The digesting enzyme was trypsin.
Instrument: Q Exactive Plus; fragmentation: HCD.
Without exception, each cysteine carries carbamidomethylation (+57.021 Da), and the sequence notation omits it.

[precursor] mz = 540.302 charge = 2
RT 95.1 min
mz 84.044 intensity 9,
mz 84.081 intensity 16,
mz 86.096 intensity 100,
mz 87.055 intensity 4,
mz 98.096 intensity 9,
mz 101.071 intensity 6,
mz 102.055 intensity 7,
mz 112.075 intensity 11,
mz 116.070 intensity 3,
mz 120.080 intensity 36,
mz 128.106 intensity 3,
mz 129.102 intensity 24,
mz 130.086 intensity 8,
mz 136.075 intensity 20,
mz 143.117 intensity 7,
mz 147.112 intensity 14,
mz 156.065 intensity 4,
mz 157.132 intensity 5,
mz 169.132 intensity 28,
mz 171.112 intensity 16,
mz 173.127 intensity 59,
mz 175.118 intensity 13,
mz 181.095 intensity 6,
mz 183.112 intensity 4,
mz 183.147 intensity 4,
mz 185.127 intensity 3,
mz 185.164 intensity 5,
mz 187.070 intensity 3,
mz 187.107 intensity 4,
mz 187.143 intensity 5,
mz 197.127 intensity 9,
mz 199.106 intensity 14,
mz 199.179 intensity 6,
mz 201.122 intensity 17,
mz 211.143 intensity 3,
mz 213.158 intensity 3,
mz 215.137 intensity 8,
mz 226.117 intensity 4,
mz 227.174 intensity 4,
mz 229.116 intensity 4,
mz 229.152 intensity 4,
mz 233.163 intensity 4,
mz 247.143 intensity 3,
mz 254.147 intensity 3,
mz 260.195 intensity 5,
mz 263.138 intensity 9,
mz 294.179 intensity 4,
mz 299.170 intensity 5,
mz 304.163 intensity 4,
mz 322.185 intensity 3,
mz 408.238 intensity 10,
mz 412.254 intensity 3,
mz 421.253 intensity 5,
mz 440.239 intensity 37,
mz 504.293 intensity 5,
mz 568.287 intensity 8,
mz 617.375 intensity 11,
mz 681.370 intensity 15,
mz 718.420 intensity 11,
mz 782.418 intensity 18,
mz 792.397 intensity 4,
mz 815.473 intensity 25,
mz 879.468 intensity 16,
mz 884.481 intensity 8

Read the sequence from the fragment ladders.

The precursor at m/z 540.302 with charge 2+ has a neutral mass of 1078.589 Da.

y-ion series, C-terminus onward, starting at 19.018 (water plus a proton):
y1 175.118: +156.100 = R
y2 322.185: +147.067 = F
y3 421.253: +99.068 = V
y4 568.287: +147.034 = M(+15.99)
y5 681.370: +113.083 = L/I
y6 782.418: +101.048 = T
y7 879.468: +97.050 = P
From the final y ion to the whole peptide (MH+): 200.13 = a gap that fits L/I + S, or T + V (order open)

These singly charged ions give only part of the sequence: <200.13>PTLM[Oxidation]VFR. Read L as L or I.

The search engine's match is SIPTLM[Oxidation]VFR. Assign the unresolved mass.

200.13 = SI (calculated 200.116)
The peptide's calculated mass is 1078.585 Da.

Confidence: secure, 99%
Assignments:
175.118  y1+
322.185  y2+
421.253  y3+
568.287  y4+
681.370  y5+
782.418  y6+
879.468  y7+
440.239  y7++
201.122  b2+
504.293  y4-CH4SO+
617.375  y5-CH4SO+
718.420  y6-CH4SO+
815.473  y7-CH4SO+
408.238  y7-CH4SO++
183.112  b2-H2O+
173.127  a2+
171.112  internal-PT-CO
181.095  internal-PT-H2O
183.147  internal-IP-CO
187.143  internal-TL-CO
197.127  internal-TL-H2O
199.106  internal-PT
211.143  internal-IP
215.137  internal-TL
247.143  internal-VF
86.096  immonium L/I
120.080  immonium F